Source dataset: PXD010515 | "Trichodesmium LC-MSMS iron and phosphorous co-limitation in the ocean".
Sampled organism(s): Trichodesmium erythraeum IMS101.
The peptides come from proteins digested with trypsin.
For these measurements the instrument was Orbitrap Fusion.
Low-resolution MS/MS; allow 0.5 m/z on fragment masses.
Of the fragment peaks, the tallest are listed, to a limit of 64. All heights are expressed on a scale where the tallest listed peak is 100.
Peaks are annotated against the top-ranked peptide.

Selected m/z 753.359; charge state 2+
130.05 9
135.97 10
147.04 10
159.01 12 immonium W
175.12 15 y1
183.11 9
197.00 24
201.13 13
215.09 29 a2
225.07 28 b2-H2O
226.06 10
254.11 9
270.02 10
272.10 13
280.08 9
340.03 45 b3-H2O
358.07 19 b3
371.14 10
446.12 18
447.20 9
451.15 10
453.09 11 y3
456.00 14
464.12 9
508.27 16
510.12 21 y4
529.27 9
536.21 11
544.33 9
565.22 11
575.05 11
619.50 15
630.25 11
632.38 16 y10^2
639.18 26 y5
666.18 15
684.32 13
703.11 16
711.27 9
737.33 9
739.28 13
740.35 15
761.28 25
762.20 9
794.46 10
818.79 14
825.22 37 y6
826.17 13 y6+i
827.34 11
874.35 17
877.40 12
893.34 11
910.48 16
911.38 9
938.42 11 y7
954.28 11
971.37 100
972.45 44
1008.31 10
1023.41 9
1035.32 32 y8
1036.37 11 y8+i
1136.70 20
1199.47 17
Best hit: EIDLPLWEGMM[+15.9949]R (confidence 50%); alternatively EIDLPLWEGM[+15.9949]MR (confidence 45%)
Too few site-determining ions to place the modification firmly.
Source protein: Phosphoglycerate mutase (Tery_2181, Q113B2); Position in protein: 86-97; Taxon: Trichodesmium erythraeum; Measured neutral mass: 1504.703 Da